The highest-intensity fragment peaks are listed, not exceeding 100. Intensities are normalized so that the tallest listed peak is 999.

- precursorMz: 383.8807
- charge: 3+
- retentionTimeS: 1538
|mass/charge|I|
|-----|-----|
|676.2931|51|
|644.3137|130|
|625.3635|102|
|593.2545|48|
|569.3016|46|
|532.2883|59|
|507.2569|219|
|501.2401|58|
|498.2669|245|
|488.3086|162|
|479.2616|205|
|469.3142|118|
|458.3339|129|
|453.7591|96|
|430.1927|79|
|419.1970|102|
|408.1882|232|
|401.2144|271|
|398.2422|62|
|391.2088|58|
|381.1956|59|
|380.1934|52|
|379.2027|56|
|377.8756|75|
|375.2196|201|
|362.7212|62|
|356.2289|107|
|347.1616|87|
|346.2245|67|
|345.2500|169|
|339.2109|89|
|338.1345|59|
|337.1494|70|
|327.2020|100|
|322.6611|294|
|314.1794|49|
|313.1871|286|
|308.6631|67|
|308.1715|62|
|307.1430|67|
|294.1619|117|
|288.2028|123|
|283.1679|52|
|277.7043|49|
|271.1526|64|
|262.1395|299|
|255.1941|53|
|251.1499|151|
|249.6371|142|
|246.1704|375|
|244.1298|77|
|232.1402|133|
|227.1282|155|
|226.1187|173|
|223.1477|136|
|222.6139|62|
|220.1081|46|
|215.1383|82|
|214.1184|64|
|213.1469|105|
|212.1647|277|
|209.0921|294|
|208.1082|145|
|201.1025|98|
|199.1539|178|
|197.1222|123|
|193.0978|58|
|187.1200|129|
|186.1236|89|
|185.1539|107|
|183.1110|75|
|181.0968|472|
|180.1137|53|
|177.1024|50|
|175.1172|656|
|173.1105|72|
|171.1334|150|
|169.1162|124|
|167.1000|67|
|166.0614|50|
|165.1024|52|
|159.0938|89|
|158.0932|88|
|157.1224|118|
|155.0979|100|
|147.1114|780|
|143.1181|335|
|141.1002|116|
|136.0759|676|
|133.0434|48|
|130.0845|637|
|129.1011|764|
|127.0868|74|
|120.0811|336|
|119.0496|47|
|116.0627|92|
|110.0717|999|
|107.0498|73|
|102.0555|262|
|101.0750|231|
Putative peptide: QPEAVHLLDK - 0.99
Mods: none
Elemental formula: C51H84N14O16
Mass error: +1.1 ppm
Intensity explained: 42%
Source protein: Nuclear pore complex protein Nup205 (NUP205, Q92621)
Protein's organism: Homo sapiens
Observed mass: 1148.620 Da
Order taken from the database: Q1-P2
Fragment annotation:
  102.0555 immonium E
  110.0717 immonium H
  129.1011 y1-H2O
  130.0845 y1-NH3
  147.1114 y1
  208.1082 b2-H2O
  209.0921 b2-NH3
  226.1187 b2
  244.1298 y2-H2O
  262.1395 y2
  308.1715 int. AVH
  313.1871 y5++
  322.6611 b6-H2O++
  337.1494 b3-H2O
  338.1345 b3-NH3
  362.7212 y6++
  375.2196 y3
  377.8756 precursor-H2O+++
  379.2027 b7-H2O++
  398.2422 y7++
  408.1882 b4-H2O
  453.7591 y8-H2O++
  479.2616 int. HLLD
  488.3086 y4
  507.2569 b5-H2O
  625.3635 y5
  644.3137 b6-H2O

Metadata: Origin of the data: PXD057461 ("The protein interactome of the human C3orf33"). The biological source of the sample is Homo sapiens. The sample: strain: U2OS; material: cells; genotype: stable expression of 3xFlag-tagged C3orf33; treatment: anti-Flag affinity purification; medium: DMEM high glucose with 10% FBS; extract: anti-Flag bead eluate (3xFlag peptide competition). Protease: trypsin. These spectra were measured on Q Exactive.